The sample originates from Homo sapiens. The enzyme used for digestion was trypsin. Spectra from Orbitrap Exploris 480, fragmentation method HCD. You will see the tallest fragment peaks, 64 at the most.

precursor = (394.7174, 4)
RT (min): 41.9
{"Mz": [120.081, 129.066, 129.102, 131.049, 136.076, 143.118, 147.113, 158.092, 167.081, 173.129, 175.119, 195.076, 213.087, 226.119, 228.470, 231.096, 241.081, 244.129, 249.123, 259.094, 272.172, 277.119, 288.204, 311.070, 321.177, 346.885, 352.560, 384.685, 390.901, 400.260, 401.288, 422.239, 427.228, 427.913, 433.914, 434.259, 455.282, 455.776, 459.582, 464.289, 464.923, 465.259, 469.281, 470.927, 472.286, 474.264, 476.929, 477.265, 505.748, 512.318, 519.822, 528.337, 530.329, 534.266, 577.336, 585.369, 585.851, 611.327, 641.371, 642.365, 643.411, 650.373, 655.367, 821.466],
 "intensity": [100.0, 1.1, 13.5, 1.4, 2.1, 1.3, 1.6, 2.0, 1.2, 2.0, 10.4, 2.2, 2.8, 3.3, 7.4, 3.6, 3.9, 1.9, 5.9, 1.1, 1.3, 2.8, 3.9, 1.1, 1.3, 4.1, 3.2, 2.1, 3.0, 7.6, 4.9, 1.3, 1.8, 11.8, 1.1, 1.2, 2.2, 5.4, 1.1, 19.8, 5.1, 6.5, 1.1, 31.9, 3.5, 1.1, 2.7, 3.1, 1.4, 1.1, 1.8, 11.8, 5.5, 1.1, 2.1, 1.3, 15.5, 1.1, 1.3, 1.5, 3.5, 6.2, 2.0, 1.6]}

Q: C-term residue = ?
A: Arginine, symbol R.

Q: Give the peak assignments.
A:
175.119 y1 +R
288.204 y2 +L
401.288 y3 +L
530.329 y4 +E
643.411 y5 +I
400.260 y6(2+) +R
464.289 y7(2+) +Q
528.337 y8(2+) +K
352.560 y8(3+)
585.851 y9(2+) +D
390.901 y9(3+)
650.373 y10(2+) +E
433.914 y10(3+)
476.929 y11(3+) +E
277.119 b2 +FE
158.092 y1-NH3
512.318 y4-H2O
455.282 y7-H2O(2+)
455.776 y7-NH3(2+)
519.822 y8-NH3(2+)
577.336 y9-NH3(2+)
641.371 y10-H2O(2+)
249.123 a2
231.096 int. EE-CO
241.081 int. EE-H2O
244.129 int. DK
259.094 int. EE
120.081 imm F
477.265 y11(3+) M+1

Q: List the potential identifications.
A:
* FEEDKQRIELLR [almost certain, 99%]

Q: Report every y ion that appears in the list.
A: y1, y2, y3, y4, y5, y6, y7, y8, y9, y10 and y11.

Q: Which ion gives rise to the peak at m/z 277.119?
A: The annotation at m/z 277.119 is b2, which stands for the first 2 residues (FE), charge 1+.